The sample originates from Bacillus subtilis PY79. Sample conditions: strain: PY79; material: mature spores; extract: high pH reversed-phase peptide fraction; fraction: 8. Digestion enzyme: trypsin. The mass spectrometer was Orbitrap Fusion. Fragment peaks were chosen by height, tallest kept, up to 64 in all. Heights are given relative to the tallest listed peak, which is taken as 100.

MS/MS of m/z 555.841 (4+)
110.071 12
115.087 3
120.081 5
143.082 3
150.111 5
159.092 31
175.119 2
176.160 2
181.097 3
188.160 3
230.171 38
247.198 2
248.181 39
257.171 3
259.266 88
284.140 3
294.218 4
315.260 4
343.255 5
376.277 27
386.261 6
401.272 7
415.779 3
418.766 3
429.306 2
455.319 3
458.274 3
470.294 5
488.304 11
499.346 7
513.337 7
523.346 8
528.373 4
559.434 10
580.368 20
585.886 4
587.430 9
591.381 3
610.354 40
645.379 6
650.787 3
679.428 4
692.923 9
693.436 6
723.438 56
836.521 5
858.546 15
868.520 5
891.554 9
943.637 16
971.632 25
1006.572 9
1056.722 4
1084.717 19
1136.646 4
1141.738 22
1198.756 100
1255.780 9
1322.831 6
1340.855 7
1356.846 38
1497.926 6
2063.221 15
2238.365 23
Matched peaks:
376.277	y1
513.337	y2
257.171	y2++
610.354	y3
723.438	y4
836.521	y5
418.766	y5++
1136.646	y8
587.430	b1
294.218	b1++
386.261	b3++
858.546	b4
971.632	b5
1084.717	b6
1141.738	b7
1198.756	b8
692.923	b9++
1497.926	b10
559.434	a1
943.637	a5
1056.722	a6
110.071	H immonium
159.092	W immonium
230.171	intact tag
Best candidate: (+229.16)-K(+229.16)PSSILGGWIIN(-17.03)HK(+229.16)
P(correct): 0.75
Competing matches: -
Precursor neutral mass: 2219.335 Da